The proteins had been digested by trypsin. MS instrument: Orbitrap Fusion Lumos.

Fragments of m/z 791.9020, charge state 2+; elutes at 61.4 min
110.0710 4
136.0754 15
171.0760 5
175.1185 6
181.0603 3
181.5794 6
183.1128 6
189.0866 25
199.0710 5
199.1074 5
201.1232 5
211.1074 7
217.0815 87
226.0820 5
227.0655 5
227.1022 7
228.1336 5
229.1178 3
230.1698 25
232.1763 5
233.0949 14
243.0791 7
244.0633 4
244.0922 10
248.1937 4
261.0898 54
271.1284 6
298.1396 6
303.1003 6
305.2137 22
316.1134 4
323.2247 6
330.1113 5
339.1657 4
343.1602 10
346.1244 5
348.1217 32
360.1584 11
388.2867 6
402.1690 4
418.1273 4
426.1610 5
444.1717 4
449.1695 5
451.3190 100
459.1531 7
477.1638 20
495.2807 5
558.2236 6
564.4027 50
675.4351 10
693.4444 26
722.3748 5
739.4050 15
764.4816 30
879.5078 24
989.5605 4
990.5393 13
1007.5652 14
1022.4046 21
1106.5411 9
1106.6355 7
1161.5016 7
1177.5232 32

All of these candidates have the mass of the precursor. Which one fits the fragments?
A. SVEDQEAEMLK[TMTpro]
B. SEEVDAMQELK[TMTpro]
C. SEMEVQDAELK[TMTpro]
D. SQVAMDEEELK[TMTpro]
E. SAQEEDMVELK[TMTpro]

C (SEMEVQDAELK[TMTpro]). b and y ion matches: 2 for A, 5 for B, 10 for C, 3 for D and 3 for E.

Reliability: 99%
Marked peaks: a2 189.09, b2-18 199.07, int(EV-28) 201.12, int(EV-18) 211.11, b2 217.08, int(VQ) 228.13, int(EV) 229.12, int(EM-28) 233.09, int(EM-18) 243.08, int(QD) 244.09, int(EM) 261.09, cleaved tag 305.21, int(DAE) 316.11, b3-18 330.11, int(VQD) 343.16, b3 348.12, int(MEV) 360.16, int(QDAE) 444.17, a4 449.17, y1 451.32, b4-18 459.15, b4 477.16, y6-18^2+ 495.28, b5-18 558.22, y2 564.40, y3-18 675.44, y3 693.44, y4 764.48, y5 879.51, y6-18 989.56, y6-17 990.54, y6 1007.57, y7 1106.64